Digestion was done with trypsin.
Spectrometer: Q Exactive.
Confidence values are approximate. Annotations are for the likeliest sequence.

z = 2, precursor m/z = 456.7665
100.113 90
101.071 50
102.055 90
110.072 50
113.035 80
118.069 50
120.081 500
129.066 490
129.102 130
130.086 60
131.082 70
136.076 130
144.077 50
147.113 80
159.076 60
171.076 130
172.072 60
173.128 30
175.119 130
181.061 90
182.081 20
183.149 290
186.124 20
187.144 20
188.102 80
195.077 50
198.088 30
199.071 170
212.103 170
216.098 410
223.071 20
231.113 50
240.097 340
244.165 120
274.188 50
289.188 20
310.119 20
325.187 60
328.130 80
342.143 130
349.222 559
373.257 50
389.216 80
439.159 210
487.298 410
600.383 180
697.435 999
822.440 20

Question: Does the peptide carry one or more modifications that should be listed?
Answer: No.

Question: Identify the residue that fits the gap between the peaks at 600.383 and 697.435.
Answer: The difference is 97.052, which corresponds to proline (P), residue mass 97.053.

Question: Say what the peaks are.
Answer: 175.119: y1 +R | 274.188: y2 +V | 373.257: y3 +V | 487.298: y4 +N | 600.383: y5 +I | 697.435: y6 +P | 349.222: y6++ | 216.098: b2 +TN | 198.088: b2-H2O | 199.071: b2-NH3 | 188.102: a2 | 212.103: int NP | 325.187: int NPI

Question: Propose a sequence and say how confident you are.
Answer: TNPINVVR
Confidence in the match: almost certain, 99%

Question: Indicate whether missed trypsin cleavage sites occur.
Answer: Missed cleavages: none.

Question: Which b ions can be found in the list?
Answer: b2.